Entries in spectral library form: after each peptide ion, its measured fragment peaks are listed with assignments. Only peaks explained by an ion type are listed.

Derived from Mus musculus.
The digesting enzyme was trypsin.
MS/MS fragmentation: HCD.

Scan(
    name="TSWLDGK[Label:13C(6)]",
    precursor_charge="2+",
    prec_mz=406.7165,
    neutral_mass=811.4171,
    ions=[
    (135.122,32,"y1-H2O"),
    (136.106,10,"y1-NH3"),
    (153.133,19,"y1"),
    (159.092,67,"imm W"),
    (161.092,93,"a2"),
    (189.087,40,"b2"),
    (192.144,14,"y2-H2O"),
    (210.154,100,"y2"),
    (246.124,15,"internal SW-CO"),
    (272.175,18,"internal WL-CO"),
    (274.118,20,"internal SW"),
    (300.170,8,"internal WL"),
    (304.163,19,"y5-NH3++"),
    (307.171,9,"y3-H2O"),
    (325.181,73,"y3"),
    (357.156,7,"b3-H2O"),
    (420.255,8,"y4-H2O"),
    (438.265,60,"y4"),
    (624.344,60,"y5"),
    (711.376,27,"y6")
]
)
Assignment confidence: 99%

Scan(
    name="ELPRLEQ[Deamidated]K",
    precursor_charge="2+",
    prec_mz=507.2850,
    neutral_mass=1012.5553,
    ions=[
    (102.055,13,"a1"),
    (129.102,46,"y1-H2O"),
    (130.086,28,"y1-NH3"),
    (147.113,38,"y1"),
    (215.139,100,"a2"),
    (225.123,7,"b2-H2O"),
    (240.134,8,"b4-NH3++"),
    (243.134,9,"b2"),
    (258.145,28,"y2-H2O"),
    (276.155,19,"y2"),
    (386.221,30,"y6++"),
    (442.764,10,"y7++"),
    (496.287,12,"b4"),
    (498.280,28,"prec-H2O++"),
    (625.330,10,"internal PRLEQ[Deamidated]"),
    (710.420,8,"a6"),
    (720.405,14,"b6-H2O"),
    (738.415,21,"b6"),
    (753.425,12,"y6-H2O"),
    (754.415,7,"y6-NH3"),
    (771.435,74,"y6"),
    (839.461,6,"a7"),
    (849.445,8,"b7-H2O"),
    (867.456,14,"b7")
]
)
Assignment confidence: 99%

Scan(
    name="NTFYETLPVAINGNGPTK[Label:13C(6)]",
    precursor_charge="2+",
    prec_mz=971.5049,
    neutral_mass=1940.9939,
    ions=[
    (120.081,50,"imm F"),
    (136.076,20,"imm Y"),
    (198.088,9,"b2-H2O"),
    (216.098,24,"b2"),
    (268.166,6,"internal PVA"),
    (283.144,11,"internal FY-CO"),
    (293.113,9,"internal YE"),
    (311.140,8,"internal FY"),
    (345.155,14,"b3-H2O"),
    (363.166,23,"b3"),
    (376.150,10,"internal YET-H2O"),
    (394.161,5,"internal YET"),
    (408.254,7,"y4"),
    (522.298,6,"y5"),
    (579.320,15,"y6"),
    (693.364,20,"y7"),
    (738.310,7,"b6-H2O"),
    (806.442,9,"y8"),
    (877.484,14,"y9"),
    (1056.582,14,"y11-NH3"),
    (1073.605,100,"y11"),
    (1186.686,9,"y12"),
    (1287.725,9,"y13")
]
)
Assignment confidence: 99%

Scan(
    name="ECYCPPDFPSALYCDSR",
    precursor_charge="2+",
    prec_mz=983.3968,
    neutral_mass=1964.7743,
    ions=[
    (136.076,36,"imm Y"),
    (173.075,5,"internal CP-CO"),
    (175.119,5,"y1"),
    (201.070,4,"internal CP"),
    (213.088,11,"internal PD"),
    (215.049,4,"b2-H2O"),
    (233.059,10,"b2"),
    (239.085,4,"internal CY-CO"),
    (262.151,60,"y2"),
    (267.080,14,"internal CY"),
    (310.140,24,"internal PPD"),
    (360.155,6,"y3-NH3"),
    (370.090,4,"internal CYC"),
    (378.112,6,"b3-H2O"),
    (396.123,7,"b3"),
    (457.209,14,"internal PPDF"),
    (481.122,9,"b4-H2O"),
    (499.131,3,"b4"),
    (579.768,4,"y10++"),
    (643.251,7,"y5"),
    (685.808,7,"y12++"),
    (725.328,4,"y13-H2O++"),
    (734.333,100,"y13++"),
    (756.332,6,"y6"),
    (827.372,3,"y7"),
    (914.404,5,"y8"),
    (955.332,3,"b8"),
    (1011.458,53,"y9"),
    (1158.526,19,"y10"),
    (1273.554,7,"y11"),
    (1370.607,19,"y12"),
    (1467.658,16,"y13")
]
)
Assignment confidence: 99%